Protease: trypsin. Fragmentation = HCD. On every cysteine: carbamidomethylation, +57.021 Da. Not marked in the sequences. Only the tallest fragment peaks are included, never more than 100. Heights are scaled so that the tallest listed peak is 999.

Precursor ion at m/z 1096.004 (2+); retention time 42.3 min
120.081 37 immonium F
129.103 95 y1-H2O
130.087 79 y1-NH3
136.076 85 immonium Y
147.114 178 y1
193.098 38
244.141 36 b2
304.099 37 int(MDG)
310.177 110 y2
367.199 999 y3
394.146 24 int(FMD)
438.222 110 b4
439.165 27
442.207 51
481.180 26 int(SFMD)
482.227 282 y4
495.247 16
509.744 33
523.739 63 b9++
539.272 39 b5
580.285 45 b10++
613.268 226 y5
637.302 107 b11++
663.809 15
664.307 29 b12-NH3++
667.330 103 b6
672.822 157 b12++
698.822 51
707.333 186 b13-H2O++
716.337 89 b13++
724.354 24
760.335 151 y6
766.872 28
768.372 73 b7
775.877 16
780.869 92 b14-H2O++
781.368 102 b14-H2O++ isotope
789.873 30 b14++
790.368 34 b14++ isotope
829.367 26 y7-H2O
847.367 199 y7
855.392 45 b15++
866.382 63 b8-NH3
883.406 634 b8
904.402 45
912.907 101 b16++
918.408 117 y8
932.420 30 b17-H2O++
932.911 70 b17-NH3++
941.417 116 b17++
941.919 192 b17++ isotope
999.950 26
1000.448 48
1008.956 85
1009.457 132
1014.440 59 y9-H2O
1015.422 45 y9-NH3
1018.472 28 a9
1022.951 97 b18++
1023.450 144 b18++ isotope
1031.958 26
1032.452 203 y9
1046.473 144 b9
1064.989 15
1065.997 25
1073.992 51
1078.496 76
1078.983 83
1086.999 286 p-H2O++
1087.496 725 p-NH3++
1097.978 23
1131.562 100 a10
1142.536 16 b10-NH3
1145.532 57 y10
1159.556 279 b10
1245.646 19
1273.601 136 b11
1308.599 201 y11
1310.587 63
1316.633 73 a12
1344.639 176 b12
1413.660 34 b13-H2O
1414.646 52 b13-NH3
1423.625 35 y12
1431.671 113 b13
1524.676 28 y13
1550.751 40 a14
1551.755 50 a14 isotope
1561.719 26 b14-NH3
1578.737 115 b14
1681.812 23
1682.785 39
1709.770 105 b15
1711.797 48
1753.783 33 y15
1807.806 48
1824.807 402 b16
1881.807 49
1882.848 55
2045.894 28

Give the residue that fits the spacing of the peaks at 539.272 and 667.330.
Observed difference: 128.058. Matching residue: glutamine (Q). Residue mass: 128.059.

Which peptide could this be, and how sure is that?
{"RSGHTQTDYINASFMDGYK": "near certain"}

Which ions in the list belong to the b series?
b2, b4, b5, b6, b7, b8, b9, b10, b11, b12, b13, b14, b15, b16, b17 and b18.

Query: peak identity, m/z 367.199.
mz=367.199; ion=y3; description=the last 3 residues (GYK), charge 1+

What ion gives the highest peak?
m/z 367.199 is labelled y3, which refers to the last 3 residues (GYK), charge 1+.